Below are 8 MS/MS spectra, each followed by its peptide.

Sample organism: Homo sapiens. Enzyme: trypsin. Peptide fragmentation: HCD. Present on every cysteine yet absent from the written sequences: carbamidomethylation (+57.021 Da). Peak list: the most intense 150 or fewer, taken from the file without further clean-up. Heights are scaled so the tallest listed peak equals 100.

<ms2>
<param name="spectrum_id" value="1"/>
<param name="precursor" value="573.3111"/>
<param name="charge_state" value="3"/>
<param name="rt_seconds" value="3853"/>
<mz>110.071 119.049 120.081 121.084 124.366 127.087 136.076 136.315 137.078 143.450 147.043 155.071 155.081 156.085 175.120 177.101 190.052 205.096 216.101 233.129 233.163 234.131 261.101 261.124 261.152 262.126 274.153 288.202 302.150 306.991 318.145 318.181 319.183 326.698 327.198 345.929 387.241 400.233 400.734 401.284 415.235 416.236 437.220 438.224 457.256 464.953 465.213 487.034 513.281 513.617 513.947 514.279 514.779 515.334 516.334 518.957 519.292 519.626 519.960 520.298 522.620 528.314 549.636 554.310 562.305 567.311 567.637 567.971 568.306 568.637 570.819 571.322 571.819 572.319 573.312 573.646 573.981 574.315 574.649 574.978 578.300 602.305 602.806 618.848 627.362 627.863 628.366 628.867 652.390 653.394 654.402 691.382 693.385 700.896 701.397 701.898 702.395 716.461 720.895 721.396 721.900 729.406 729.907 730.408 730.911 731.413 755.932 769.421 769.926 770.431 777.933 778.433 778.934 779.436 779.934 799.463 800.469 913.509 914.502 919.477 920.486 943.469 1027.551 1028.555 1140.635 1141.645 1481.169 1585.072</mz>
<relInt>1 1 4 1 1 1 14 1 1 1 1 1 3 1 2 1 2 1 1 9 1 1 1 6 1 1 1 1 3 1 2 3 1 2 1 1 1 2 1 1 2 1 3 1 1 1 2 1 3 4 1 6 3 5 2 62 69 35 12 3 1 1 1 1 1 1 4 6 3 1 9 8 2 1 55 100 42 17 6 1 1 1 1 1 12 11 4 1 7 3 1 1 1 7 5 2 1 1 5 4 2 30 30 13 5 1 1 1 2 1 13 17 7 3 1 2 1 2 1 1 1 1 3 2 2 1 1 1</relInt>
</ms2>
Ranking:
#1 YPGFLLNNFHNLLR, probability 99%
Formula: C82H120N22O19
Calculated monoisotopic mass: 1716.9100 Da
Error: +0.8 ppm
Identified fragments:
y1 +R 175.120
y2 +L 288.202
y3 +L 401.284
y4 +N 515.334
y5 +H 652.390
y5 2+ 326.698
y6 +F 799.463
y6 2+ 400.233
y7 +N 913.509
y7 2+ 457.256
y8 +N 1027.551
y8 2+ 514.279
y9 +L 1140.635
y9 2+ 570.819
y10 2+ +L 627.362
y11 2+ +F 700.896
y12 2+ +G 729.406
y13 2+ +P 777.933
y13 3+ 518.957
b2 +YP 261.124
b3 +G 318.145
b4 +F 465.213
b5 +L 578.300
b6 +L 691.382
b8 +NN 919.477
b10 2+ +FH 602.305
y5-NH3 2+ 318.181
y9-NH3 2+ 562.305
y10-NH3 2+ 618.848
y12-NH3 2+ 720.895
y13-NH3 2+ 769.421
a2 233.129
a4 437.220
p-H2O 3+ 567.311
p-NH3 3+ 567.637
p 3+ 573.312
internal PG-CO 127.087
internal PG 155.081
internal GF-CO 177.101
internal GF 205.096
internal PGF 302.150
internal PGFL 415.235
immonium H 110.071
immonium F 120.081
immonium Y 136.076
immonium F M+1 121.084
immonium Y M+1 137.078
internal PG M+1 156.085
a2 M+1 234.131
b2 M+1 262.126
y5 2+ M+1 327.198
y6 2+ M+1 400.734
internal PGFL M+1 416.236
a4 M+1 438.224
y8 2+ M+1 514.779
y4 M+1 516.334
y13 3+ M+1 519.292
y13 3+ M+2 519.626
y13 3+ M+3 519.960
p-NH3 3+ M+1 567.971
p-NH3 3+ M+2 568.306
p-NH3 3+ M+3 568.637
y9 2+ M+1 571.322
y9 2+ M+2 571.819
y9 2+ M+3 572.319
p 3+ M+1 573.646
p 3+ M+2 573.981
p 3+ M+3 574.315
b10 2+ M+1 602.806
y10 2+ M+1 627.863
y10 2+ M+2 628.366
y10 2+ M+3 628.867
y5 M+1 653.394
y5 M+2 654.402
y11 2+ M+1 701.397
y11 2+ M+2 701.898
y11 2+ M+3 702.395
y12-NH3 2+ M+1 721.396
y12-NH3 2+ M+2 721.900
y12 2+ M+1 729.907
y12 2+ M+2 730.408
y12 2+ M+3 730.911
y13 2+ M+1 778.433
y13 2+ M+2 778.934
y13 2+ M+3 779.436
y6 M+1 800.469
b8 M+1 920.486
y8 M+1 1028.555
y9 M+1 1141.645

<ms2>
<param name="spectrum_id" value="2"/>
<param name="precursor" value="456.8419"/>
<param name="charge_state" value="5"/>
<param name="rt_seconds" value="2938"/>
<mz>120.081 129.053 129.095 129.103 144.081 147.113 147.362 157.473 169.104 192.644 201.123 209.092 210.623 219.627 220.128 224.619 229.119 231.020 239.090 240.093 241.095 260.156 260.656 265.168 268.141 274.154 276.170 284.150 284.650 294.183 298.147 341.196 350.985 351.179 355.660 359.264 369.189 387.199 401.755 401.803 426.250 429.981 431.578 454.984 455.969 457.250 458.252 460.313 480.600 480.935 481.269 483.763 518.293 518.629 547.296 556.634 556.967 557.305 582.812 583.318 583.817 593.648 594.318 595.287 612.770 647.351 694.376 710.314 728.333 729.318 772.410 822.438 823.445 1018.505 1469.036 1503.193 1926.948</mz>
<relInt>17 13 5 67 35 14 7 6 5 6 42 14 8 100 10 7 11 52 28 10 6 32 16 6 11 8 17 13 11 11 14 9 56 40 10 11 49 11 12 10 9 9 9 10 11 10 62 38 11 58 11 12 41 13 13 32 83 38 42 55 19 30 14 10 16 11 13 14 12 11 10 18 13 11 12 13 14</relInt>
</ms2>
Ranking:
#1 ERTPEDIFKPTN[Deamidated]GIIHHFK, probability 99%
Formula: C104H158N28O30
Calculated monoisotopic mass: 2279.1699 Da
Error: +1.4 ppm
Identified fragments:
y1 +K 147.113
y2 +F 294.183
y5 2+ +IHH 341.196
y7 2+ +GI 426.250
y8 2+ +N[Deamidated] 483.763
y10 2+ +PT 582.812
y11 3+ +K 431.578
y12 3+ +F 480.600
y13 3+ +I 518.293
y14 3+ +D 556.634
b3 +ERT 387.199
b6 +PED 728.333
y1-H2O 129.103
y2-H2O 276.170
b2-H2O 268.141
b3-H2O 369.189
b5-H2O 595.287
b5-H2O 2+ 298.147
b6-H2O 710.314
b6-H2O 2+ 355.660
immonium F 120.081
y13 3+ M+1 518.629
y10 2+ M+1 583.318
y10 2+ M+2 583.817

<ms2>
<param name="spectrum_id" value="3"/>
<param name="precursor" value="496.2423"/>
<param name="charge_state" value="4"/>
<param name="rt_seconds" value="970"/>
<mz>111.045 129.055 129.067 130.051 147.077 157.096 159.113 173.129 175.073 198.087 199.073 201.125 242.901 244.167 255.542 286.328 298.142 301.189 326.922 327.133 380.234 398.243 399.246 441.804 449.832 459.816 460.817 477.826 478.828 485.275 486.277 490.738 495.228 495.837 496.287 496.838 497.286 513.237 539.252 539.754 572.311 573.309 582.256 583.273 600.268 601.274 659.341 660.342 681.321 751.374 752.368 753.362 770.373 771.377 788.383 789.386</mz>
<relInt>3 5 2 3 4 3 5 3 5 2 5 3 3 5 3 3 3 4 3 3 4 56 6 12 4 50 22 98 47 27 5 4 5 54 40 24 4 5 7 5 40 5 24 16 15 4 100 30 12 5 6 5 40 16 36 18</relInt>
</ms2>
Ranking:
#1 MRAHSPAEGASVESSSPGPK, probability 90%
Formula: C81H132N26O30S
Calculated monoisotopic mass: 1980.9323 Da
Error: +3.9 ppm
Identified fragments:
y2 +PK 244.167
y3 +G 301.189
y4 +P 398.243
y5 +S 485.275
y6 +S 572.311
y7 +S 659.341
y8 +E 788.383
b7 751.374
y4-H2O 380.234
y8-H2O 770.373
b11-H2O 2+ 539.252
internal GA 129.067
internal SS-CO 147.077
internal SS 175.073
internal PAE 298.142
internal PAEGAS 513.237
y4 M+1 399.246
y5 M+1 486.277
b11-H2O 2+ M+1 539.754
y6 M+1 573.309
y7 M+1 660.342
y8-H2O M+1 771.377
y8 M+1 789.386

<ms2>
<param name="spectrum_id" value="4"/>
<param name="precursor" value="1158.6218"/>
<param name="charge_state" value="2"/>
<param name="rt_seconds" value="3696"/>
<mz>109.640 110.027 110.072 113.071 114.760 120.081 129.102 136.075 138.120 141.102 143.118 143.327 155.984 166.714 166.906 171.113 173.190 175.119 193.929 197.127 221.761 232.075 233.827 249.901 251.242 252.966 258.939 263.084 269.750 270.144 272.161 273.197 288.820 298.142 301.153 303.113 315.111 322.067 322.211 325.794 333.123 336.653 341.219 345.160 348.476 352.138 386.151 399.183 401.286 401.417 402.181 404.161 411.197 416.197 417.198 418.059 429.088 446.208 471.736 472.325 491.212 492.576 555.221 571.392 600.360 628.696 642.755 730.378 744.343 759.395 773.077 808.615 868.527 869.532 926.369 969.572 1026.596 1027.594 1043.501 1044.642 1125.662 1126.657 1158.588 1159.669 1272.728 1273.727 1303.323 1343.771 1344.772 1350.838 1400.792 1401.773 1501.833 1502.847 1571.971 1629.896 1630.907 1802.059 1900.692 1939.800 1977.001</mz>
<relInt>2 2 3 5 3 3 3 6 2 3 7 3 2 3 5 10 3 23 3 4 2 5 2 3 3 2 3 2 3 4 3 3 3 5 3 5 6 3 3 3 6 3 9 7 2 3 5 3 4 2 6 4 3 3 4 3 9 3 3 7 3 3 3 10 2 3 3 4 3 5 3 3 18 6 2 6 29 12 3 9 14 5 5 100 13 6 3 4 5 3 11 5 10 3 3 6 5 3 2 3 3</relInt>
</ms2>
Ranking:
#1 [Carbamyl]-AVIGMTAGATGAFVGTPAEVALIR, probability 99%
Formula: C102H170N28O31S
Calculated monoisotopic mass: 2315.2308 Da
Error: -0.7 ppm
Identified fragments:
y1 +R 175.119
y3 +LI 401.286
y4 +A 472.325
y5 +V 571.392
y8 +PAE 868.527
y9 +T 969.572
y10 +G 1026.596
y11 +V 1125.662
y12 +F 1272.728
y13 +A 1343.771
y14 +G 1400.792
y15 +T 1501.833
y17 +GA 1629.896
internal TPA 270.144
internal PAE 298.142
internal TAGA 301.153
immonium F 120.081
y8 M+1 869.532
y10 M+1 1027.594
y11 M+1 1126.657
y12 M+1 1273.727
y13 M+1 1344.772
y15 M+1 1502.847
y17 M+1 1630.907

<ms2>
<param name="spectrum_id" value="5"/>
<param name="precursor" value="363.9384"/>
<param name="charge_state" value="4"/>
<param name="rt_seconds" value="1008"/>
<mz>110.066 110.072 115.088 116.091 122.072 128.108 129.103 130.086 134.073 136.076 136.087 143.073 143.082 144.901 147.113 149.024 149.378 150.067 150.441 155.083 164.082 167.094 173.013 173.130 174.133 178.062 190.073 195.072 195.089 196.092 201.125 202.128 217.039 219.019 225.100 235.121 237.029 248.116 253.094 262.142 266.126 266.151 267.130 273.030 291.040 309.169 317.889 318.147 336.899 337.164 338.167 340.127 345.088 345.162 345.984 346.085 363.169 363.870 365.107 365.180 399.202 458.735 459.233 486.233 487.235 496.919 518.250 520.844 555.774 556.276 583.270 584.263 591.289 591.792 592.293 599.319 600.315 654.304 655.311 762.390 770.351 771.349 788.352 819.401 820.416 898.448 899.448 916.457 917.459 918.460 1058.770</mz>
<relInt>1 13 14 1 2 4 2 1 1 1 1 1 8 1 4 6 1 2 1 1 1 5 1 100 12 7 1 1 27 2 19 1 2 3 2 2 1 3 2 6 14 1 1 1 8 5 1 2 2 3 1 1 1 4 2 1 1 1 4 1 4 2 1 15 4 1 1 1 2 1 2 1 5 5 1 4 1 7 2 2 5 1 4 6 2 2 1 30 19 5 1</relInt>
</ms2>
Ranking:
#1 SLAAGHPGYISHDK, probability 99%
Formula: C64H97N19O20
Calculated monoisotopic mass: 1451.7157 Da
Error: +6.0 ppm
Identified fragments:
y1 +K 147.113
y2 +D 262.142
y3 +H 399.202
y4 +S 486.233
y5 +I 599.319
y6 +Y 762.390
y7 +G 819.401
y8 +P 916.457
y8 2+ 458.735
y10 2+ +GH 555.774
y11 2+ +A 591.289
b2 +SL 201.125
y1-H2O 129.103
y1-NH3 130.086
y8-H2O 898.448
y9-H2O 2+ 518.250
a2 173.130
internal AA-CO 115.088
internal AA 143.082
internal PG 155.083
internal GH-CO 167.094
internal GH 195.089
internal SH 225.100
internal HP 235.121
internal HD 253.094
internal AGH 266.126
internal PGY 318.147
internal AAGH 337.164
internal SHD 340.127
immonium H 110.072
immonium Y 136.076
internal AA-CO M+1 116.091
a2 M+1 174.133
internal GH M+1 196.092
b2 M+1 202.128
internal AGH M+1 267.130
internal AAGH M+1 338.167
y8 2+ M+1 459.233
y4 M+1 487.235
y10 2+ M+1 556.276
y11 2+ M+1 591.792
y11 2+ M+2 592.293
y8-H2O M+1 899.448
y8 M+1 917.459
y8 M+2 918.460

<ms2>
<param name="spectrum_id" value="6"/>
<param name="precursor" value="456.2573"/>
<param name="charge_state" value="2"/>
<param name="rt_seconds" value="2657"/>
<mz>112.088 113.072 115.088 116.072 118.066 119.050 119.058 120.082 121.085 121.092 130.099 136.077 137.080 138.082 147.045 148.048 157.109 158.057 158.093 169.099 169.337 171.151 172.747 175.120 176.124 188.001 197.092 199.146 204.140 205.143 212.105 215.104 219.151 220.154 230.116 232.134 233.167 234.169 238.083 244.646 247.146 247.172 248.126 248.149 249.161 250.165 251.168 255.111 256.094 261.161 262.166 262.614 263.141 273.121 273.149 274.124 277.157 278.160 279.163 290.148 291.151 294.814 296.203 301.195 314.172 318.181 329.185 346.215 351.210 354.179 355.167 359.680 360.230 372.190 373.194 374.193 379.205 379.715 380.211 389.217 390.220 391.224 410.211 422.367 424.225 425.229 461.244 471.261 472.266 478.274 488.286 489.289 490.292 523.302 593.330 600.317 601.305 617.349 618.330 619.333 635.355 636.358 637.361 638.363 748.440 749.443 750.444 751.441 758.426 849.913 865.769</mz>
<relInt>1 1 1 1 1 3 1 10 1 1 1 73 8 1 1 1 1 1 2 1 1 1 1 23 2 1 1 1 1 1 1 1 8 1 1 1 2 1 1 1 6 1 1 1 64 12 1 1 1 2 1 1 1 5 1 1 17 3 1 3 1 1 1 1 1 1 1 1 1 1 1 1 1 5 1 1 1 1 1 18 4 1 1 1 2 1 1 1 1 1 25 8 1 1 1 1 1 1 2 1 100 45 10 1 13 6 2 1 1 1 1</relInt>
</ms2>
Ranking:
#1 YLFVVDR, probability 99%
Formula: C44H66N10O11
Calculated monoisotopic mass: 910.4913 Da
Error: +9.6 ppm
Identified fragments:
y1 +R 175.120
y2 +D 290.148
y3 +V 389.217
y4 +V 488.286
y4 2+ 244.646
y5 +F 635.355
y5 2+ 318.181
y6 +L 748.440
b2 +YL 277.157
b3 +F 424.225
y1-H2O 157.109
y1-NH3 158.093
y2-NH3 273.121
y3-NH3 372.190
y4-NH3 471.261
y5-H2O 617.349
y5-NH3 618.330
a2 249.161
internal VV-CO 171.151
internal VV 199.146
internal VD 215.104
internal FV-CO 219.151
internal LF-CO 233.167
internal FV 247.146
internal LF 261.161
internal VVD 314.172
internal FVV 346.215
internal LFV 360.230
internal FVVD 461.244
immonium R-NH3 112.088
immonium F 120.082
immonium Y 136.077
immonium F M+1 121.085
immonium Y M+1 137.080
immonium Y M+2 138.082
y1 M+1 176.124
internal FV-CO M+1 220.154
internal LF-CO M+1 234.169
internal FV M+1 248.149
a2 M+1 250.165
a2 M+2 251.168
internal LF M+1 262.166
y2-NH3 M+1 274.124
b2 M+1 278.160
b2 M+2 279.163
y2 M+1 291.151
y3-NH3 M+1 373.194
y3 M+1 390.220
y3 M+2 391.224
b3 M+1 425.229
y4-NH3 M+1 472.266
y4 M+1 489.289
y4 M+2 490.292
y5-NH3 M+1 619.333
y5 M+1 636.358
y5 M+2 637.361
y5 M+3 638.363
y6 M+1 749.443
y6 M+2 750.444
y6 M+3 751.441

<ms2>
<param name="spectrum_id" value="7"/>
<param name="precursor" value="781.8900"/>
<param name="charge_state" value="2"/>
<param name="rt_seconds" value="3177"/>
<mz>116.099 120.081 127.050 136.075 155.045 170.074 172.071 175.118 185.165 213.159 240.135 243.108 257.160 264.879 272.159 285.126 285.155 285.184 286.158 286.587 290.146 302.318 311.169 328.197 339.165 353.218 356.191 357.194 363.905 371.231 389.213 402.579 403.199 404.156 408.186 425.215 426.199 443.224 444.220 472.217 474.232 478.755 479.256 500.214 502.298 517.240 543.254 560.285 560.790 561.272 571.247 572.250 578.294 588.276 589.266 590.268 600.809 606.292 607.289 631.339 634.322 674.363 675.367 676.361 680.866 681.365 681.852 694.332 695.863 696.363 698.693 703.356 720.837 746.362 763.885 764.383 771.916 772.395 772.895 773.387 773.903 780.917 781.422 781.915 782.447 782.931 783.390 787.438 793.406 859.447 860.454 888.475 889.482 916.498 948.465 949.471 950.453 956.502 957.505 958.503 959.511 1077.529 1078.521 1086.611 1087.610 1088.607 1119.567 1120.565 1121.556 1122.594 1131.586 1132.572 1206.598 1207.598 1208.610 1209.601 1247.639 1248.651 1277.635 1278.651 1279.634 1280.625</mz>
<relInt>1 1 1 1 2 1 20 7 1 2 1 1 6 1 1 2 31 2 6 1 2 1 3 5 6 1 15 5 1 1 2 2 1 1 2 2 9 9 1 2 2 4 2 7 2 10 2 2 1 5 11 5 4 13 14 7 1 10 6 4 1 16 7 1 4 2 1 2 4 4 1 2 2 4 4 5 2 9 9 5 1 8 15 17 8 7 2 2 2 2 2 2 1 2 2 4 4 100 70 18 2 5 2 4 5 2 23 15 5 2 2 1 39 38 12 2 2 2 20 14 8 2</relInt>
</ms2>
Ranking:
#1 GNLASYPIDELVDR selected as M+1, probability 90%
Formula: C68H108N18O24
Calculated monoisotopic mass: 1560.7784 Da
Identified fragments:
y1 +R 175.118
y2 +D 290.146
y3 +V 389.213
y4 +L 502.298
y5 +E 631.339
y6 +D 746.362
y7 +I 859.447
y8 +P 956.502
y8 2+ 478.755
y9 +Y 1119.567
y9 2+ 560.285
y10 +S 1206.598
y11 +A 1277.635
y12 2+ +L 695.863
b2 +GN 172.071
b3 +L 285.155
b4 +A 356.191
b5 +S 443.224
b6 +Y 606.292
b2-NH3 155.045
b4-NH3 339.165
b5-H2O 425.215
b5-NH3 426.199
b6-H2O 588.276
b6-NH3 589.266
a3 257.160
a4 328.197
a6 578.294
p-H2O 2+ 772.395
internal LV-CO 185.165
internal LV 213.159
internal LAS 272.159
immonium Y 136.075
b3 M+1 286.158
b4 M+1 357.194
y8 2+ M+1 479.256
y9 2+ M+1 560.790
b6-NH3 M+1 590.268
b6 M+1 607.289
y12 2+ M+1 696.363
p-H2O 2+ M+1 772.895
y7 M+1 860.454
y8 M+1 957.505
y8 M+2 958.503
y8 M+3 959.511
y9 M+1 1120.565
y10 M+1 1207.598
y10 M+2 1208.610

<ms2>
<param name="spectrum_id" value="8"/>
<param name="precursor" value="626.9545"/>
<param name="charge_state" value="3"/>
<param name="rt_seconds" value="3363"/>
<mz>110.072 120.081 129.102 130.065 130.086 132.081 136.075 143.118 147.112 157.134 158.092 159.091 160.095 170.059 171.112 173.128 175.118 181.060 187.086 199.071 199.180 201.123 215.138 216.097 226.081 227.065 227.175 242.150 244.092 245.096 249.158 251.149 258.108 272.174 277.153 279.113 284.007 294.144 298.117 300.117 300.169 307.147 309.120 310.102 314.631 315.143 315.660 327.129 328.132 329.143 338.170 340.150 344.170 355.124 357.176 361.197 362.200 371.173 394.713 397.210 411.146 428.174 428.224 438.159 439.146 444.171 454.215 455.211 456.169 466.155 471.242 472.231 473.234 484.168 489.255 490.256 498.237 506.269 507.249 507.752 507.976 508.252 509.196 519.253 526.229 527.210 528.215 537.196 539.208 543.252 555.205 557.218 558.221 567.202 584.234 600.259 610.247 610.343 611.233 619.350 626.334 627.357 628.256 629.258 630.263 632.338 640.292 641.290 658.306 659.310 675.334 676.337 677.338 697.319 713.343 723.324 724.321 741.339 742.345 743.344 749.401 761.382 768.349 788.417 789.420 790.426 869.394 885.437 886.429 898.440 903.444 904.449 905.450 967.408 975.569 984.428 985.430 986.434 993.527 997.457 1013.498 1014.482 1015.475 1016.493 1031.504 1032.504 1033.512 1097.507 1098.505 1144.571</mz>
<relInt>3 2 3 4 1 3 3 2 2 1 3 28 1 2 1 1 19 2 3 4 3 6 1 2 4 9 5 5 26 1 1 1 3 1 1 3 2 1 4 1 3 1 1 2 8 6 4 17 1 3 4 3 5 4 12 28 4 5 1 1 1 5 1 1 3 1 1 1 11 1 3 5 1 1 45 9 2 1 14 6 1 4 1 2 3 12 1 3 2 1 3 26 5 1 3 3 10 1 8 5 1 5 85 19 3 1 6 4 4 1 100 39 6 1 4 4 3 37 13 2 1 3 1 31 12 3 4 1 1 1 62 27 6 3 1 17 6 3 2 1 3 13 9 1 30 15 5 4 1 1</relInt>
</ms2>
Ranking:
#1 [Carbamyl]-M[Oxidation]TDQEAIQDLWQWR, probability 99%
Formula: C81H119N23O27S
Calculated monoisotopic mass: 1877.8366 Da
Error: +2.7 ppm
Identified fragments:
y1 +R 175.118
y2 +W 361.197
y3 +Q 489.255
y4 +W 675.334
y4 2+ 338.170
y5 +L 788.417
y5 2+ 394.713
y6 +D 903.444
y7 +Q 1031.504
y1-NH3 158.092
y2-NH3 344.170
y3-H2O 471.242
y3-NH3 472.231
y4-NH3 658.306
y6-H2O 885.437
y7-H2O 1013.498
y7-NH3 1014.482
y7-H2O 2+ 507.249
internal DQ-CO 216.097
internal IQ 242.150
internal DQ 244.092
internal QE 258.108
internal LW-CO 272.174
internal LW 300.169
internal WQ 315.143
internal QEA 329.143
internal IQD 357.176
internal DQEA 444.171
internal QDLW 543.252
immonium W 159.091
immonium W M+1 160.095
internal DQ M+1 245.096
y2 M+1 362.200
y3-NH3 M+1 473.234
y3 M+1 490.256
y7-H2O 2+ M+1 507.752
y7-H2O 2+ M+2 508.252
y4-NH3 M+1 659.310
y4 M+1 676.337
y4 M+2 677.338
y5 M+1 789.420
y5 M+2 790.426
y6 M+1 904.449
y6 M+2 905.450
y7 M+1 1032.504
y7 M+2 1033.512